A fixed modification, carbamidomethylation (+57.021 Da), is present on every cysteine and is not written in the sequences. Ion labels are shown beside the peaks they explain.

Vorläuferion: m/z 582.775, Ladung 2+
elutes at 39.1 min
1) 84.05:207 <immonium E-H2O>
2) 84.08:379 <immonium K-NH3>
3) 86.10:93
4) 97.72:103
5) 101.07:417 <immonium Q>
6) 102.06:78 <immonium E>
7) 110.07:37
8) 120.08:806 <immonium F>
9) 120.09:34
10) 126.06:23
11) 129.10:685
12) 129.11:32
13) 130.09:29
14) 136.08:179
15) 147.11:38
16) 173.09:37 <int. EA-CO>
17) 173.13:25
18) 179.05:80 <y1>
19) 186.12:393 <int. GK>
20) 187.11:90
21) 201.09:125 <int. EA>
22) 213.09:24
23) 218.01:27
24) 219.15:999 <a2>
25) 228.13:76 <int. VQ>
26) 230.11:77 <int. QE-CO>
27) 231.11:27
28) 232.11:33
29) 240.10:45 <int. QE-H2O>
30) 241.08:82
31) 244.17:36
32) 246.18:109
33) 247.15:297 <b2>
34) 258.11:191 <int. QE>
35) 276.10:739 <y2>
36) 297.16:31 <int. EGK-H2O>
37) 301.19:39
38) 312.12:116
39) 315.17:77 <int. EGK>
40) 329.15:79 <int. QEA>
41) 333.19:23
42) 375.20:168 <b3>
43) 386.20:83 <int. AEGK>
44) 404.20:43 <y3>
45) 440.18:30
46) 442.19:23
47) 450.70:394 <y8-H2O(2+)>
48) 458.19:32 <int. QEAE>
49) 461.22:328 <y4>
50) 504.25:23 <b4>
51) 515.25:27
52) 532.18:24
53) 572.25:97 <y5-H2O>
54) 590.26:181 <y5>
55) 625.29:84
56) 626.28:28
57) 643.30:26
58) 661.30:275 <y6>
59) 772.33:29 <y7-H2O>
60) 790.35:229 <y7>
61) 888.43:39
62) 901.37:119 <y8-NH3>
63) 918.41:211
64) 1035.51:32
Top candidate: FVQEAEGKPC (prob. 99%)
Mods: only the fixed ones
Molecular formula: C50H77N13O17S
Calculated mass: 1163.5281 Da
Share of listed intensity explained: 75%
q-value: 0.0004
Protein match: Superoxide dismutase [Cu-Zn] (NEMVEDRAFT_v1g165732, A7S2P2)
Location: 21-30
Taxon: Nematostella vectensis
Measured neutral mass: 1163.535 Da
Cleavage: one end was not made by the enzyme
Order taken from the database: F1-V2

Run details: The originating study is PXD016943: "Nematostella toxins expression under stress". Source species: Nematostella vectensis. Experimental condition: material: whole polyps (3 females pooled); strain: North Carolina population; treatment: control (20 °C, normal conditions). Digested with trypsin. MS instrument: Q Exactive | fragmentation: HCD.